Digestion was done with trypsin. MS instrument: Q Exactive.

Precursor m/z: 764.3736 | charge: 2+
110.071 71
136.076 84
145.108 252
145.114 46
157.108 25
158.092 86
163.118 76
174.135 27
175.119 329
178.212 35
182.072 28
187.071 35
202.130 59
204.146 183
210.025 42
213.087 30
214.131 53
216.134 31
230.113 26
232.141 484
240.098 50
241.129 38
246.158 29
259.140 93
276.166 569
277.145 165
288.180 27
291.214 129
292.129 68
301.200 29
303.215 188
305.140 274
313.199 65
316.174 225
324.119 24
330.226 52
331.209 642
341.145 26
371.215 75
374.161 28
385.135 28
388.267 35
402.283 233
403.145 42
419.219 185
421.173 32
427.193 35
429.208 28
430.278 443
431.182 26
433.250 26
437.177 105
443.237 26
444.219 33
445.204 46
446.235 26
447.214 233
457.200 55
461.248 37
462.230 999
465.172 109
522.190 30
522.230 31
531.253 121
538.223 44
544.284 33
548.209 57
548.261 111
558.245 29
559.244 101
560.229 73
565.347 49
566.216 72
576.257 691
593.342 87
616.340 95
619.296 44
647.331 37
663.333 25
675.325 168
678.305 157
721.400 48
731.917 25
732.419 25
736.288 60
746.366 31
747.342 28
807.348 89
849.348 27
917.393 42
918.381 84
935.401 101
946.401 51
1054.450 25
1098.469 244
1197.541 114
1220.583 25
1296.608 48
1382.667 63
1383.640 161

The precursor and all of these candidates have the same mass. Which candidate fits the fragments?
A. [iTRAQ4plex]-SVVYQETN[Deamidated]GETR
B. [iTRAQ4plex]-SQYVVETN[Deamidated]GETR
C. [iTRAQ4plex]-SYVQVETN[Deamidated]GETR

Result: A, [iTRAQ4plex]-SVVYQETN[Deamidated]GETR.

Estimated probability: 0.99
Assigned peaks: 175.119 [y1], 276.166 [y2], 462.230 [y4], 678.305 [y6], 807.348 [y7], 935.401 [y8], 1098.469 [y9], 1197.541 [y10], 1296.608 [y11], 232.141 [b1], 331.209 [b2], 430.278 [b3], 593.342 [b4], 721.400 [b5], 157.108 [y1-H2O], 158.092 [y1-NH3], 259.140 [y2-NH3], 444.219 [y4-H2O], 445.204 [y4-NH3], 559.244 [y5-H2O], 560.229 [y5-NH3], 917.393 [y8-H2O], 918.381 [y8-NH3], 313.199 [b2-H2O], 204.146 [a1], 303.215 [a2], 402.283 [a3], 565.347 [a4], 187.071 [int GE], 292.129 [int YQ], 403.145 [int ETN[Deamidated]G], 421.173 [int YQE], 136.076 [imm(Y)], 145.108 [intact tag]